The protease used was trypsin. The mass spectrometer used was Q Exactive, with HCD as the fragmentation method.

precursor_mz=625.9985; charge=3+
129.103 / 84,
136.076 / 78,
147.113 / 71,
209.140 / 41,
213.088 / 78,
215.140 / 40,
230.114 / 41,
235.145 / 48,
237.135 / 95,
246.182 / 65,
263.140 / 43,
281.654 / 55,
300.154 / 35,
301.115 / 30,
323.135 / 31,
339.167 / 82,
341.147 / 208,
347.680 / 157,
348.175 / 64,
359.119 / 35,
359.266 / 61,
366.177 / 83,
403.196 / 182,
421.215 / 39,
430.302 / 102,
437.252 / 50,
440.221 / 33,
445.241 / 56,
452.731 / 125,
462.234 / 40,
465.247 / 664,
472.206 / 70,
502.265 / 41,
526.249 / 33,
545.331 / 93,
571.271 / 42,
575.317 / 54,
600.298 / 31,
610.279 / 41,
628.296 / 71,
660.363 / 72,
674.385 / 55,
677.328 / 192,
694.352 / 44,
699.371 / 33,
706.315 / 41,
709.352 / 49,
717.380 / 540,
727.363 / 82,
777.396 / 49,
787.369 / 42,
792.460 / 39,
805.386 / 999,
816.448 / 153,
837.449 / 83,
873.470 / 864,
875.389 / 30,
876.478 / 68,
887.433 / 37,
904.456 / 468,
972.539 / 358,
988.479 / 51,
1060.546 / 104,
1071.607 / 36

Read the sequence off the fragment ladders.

From precursor m/z 625.9985 and charge 3+, the neutral mass comes to 1874.974 Da.

y fragments, read from the C-terminus, starting with one water and one proton (19.018):
y1 147.113: +128.095 = K
y2 246.182: +99.069 = V
y3 359.266: +113.084 = L/I
y4 430.302: +71.036 = A
y5 545.331: +115.029 = D
y6 660.363: +115.032 = D
y7 717.380: +57.017 = G
y8 816.448: +99.068 = V
y9 873.470: +57.022 = G
y10 972.539: +99.069 = V
y11 1071.607: +99.068 = V
Final y -> MH+: 804.37 = residues not identified by this step

With a proton (1.007) as the starting point, the b ladder from the N-terminus reads:
b2 237.135: +236.128 = tentatively H + V, order unknown
b3 366.177: +129.042 = E
b4 465.247: +99.070 = V
b6 677.328: +212.081 = tentatively D + P, order unknown
b7 805.386: +128.058 = Q
b8 904.456: +99.070 = V
b? 1060.546: +156.090 = tentatively R, or G + V, order unknown

From these steps alone: [gap 236.128]EV[gap 212.081]QVVGVGDDALVK. L stands for leucine or isoleucine, which have the same mass.

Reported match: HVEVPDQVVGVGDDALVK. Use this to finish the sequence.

HV accounts for the 236.128 gap (calc. 236.127).
PD accounts for the 212.081 gap (calc. 212.080).
Total: 1874.974 Da calculated, 1874.974 Da from the precursor.

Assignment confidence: 0.99
Fragment assignments: y1 (147.113), y2 (246.182), y3 (359.266), y4 (430.302), y5 (545.331), y6 (660.363), y7 (717.380), y8 (816.448), y9 (873.470), y10 (972.539), y11 (1071.607), b2 (237.135), b3 (366.177), b4 (465.247), b5^2 (281.654), b6 (677.328), b6^2 (339.167), b7 (805.386), b7^2 (403.196), b8 (904.456), b8^2 (452.731), b9^2 (502.265), b10 (1060.546), y1-H2O (129.103), y7-H2O (699.371), b7-H2O (787.369), b8-NH3 (887.433), a2 (209.140), a4 (437.252), a7 (777.396), internal PD (213.088), internal DAL (300.154), internal PDQ (341.147), internal GDDA (359.119)